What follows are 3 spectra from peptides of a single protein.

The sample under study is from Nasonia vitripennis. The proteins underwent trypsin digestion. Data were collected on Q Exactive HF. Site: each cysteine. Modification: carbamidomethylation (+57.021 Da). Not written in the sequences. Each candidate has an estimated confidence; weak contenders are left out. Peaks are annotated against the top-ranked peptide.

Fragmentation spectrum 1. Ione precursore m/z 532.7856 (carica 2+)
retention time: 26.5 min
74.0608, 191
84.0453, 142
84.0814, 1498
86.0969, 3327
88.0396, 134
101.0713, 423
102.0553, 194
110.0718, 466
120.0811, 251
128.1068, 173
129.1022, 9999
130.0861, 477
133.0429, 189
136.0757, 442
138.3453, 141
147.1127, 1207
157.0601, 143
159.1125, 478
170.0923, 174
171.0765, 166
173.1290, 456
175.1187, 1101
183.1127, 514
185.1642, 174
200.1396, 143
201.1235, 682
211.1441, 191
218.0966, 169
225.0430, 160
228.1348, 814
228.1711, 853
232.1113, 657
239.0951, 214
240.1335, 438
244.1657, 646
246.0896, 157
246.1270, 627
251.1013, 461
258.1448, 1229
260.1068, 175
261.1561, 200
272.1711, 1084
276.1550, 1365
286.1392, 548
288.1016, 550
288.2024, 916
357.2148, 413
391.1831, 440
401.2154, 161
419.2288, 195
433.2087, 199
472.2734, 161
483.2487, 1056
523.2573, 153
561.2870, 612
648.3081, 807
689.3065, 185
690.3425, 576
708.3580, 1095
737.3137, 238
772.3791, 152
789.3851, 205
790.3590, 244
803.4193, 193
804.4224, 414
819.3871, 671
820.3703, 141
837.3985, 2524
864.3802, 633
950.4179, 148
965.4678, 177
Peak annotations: y1 at 147.1127; y2 at 276.1550; y3 at 391.1831; y5 at 561.2870; y6 at 708.3580; y7 at 837.3985; y8++ at 483.2487; b2 at 228.1711; b3 at 357.2148; y1-H2O at 129.1022; y1-NH3 at 130.0861; y2-H2O at 258.1448; y6-H2O at 690.3425; y7-H2O at 819.3871; y7-NH3 at 820.3703; b2-NH3 at 211.1441; b7-NH3 at 772.3791; int. GID at 286.1392; int. FGID at 433.2087; Imm-E-H2O at 84.0453; Imm-K-NH3 at 84.0814; Imm-L/I at 86.0969; Imm-D at 88.0396; Imm-E at 102.0553; Imm-F at 120.0811
Peptide call: VKEFGIDEK [firm]

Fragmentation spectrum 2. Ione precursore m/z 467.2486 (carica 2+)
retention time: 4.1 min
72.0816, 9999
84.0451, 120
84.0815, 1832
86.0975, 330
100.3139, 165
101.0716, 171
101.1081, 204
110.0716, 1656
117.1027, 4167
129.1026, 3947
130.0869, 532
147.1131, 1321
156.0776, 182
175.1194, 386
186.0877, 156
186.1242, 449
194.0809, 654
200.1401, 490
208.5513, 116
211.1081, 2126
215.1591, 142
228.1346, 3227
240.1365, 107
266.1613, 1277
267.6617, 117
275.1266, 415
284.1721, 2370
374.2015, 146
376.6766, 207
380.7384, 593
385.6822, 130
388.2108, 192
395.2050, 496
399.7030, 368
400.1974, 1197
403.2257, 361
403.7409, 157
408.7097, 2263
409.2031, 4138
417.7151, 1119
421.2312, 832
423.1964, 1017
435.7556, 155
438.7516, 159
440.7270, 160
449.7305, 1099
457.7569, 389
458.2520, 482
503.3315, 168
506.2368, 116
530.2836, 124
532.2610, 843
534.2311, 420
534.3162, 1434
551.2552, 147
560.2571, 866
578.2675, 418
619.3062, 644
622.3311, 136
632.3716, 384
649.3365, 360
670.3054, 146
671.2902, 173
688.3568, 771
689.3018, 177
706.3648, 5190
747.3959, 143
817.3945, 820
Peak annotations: y1 at 147.1131; y2 at 284.1721; y3 at 421.2312; y4 at 534.3162; y4++ at 267.6617; y5 at 649.3365; y6 at 706.3648; y7++ at 417.7151; b2 at 228.1346; y1-H2O at 129.1026; y1-NH3 at 130.0869; y2-H2O at 266.1613; y6-H2O at 688.3568; y7-NH3 at 817.3945; y7-H2O++ at 408.7097; y7-NH3++ at 409.2031; b2-NH3 at 211.1081; b7-NH3++ at 385.6822; a2 at 200.1401; int. QG at 186.0877; int. HH at 275.1266; int. LHH at 388.2108; int. GDLH at 423.1964; Imm-V at 72.0816; Imm-Q-NH3 at 84.0451; Imm-K-NH3 at 84.0815; Imm-L/I at 86.0975; Imm-Q at 101.0716; Imm-K at 101.1081; Imm-H at 110.0716
Peptide call: VQGDLHHK [firm]

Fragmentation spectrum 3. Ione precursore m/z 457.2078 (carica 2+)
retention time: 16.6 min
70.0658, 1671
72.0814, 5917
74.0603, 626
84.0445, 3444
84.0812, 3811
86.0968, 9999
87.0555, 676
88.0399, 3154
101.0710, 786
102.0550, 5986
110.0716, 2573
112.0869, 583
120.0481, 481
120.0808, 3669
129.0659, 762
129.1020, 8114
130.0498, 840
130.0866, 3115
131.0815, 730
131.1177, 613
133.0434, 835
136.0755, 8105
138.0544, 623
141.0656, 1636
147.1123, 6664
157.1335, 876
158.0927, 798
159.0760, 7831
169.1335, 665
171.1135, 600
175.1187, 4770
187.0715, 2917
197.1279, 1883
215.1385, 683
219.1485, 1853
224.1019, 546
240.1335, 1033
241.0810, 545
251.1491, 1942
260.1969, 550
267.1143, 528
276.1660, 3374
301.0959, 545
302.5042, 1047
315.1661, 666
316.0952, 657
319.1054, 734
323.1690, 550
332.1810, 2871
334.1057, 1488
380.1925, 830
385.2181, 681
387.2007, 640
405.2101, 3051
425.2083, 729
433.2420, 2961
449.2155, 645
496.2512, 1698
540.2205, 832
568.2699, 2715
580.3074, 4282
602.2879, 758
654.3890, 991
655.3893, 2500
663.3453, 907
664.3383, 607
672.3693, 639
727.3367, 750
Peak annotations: y1 at 147.1123; y4 at 433.2420; y5 at 580.3074; y6 at 727.3367; b2 at 187.0715; b3 at 334.1057; y1-H2O at 129.1020; y1-NH3 at 130.0866; y3-NH3 at 315.1661; y6-CH4SO at 663.3453; b3-H2O at 316.0952; a1 at 88.0399; a2 at 159.0760; parent-CH4SO++ at 425.2083; Imm-T at 74.0603; Imm-Q-NH3 at 84.0445; Imm-K-NH3 at 84.0812; Imm-Q at 101.0710; Imm-F at 120.0808
Peptide call: DAM(ox)FTGQK [good]
Likely co-fragmented peptide: IHECEEYETR (3+), giving y1 at 175.1187; b2 at 251.1491; y2 at 276.1660; b3 at 380.1925; y3 at 405.2101; b4 at 540.2205; y4 at 568.2699

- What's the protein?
  Glucose-6-phosphate isomerase (100115189, A0A7M6UW58).

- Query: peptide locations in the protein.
  DAMFTGQK (86-93), VKEFGIDEK (256-264), VQGDLHHK (419-426).

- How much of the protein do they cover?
  25 of 557 residues, which is 4%.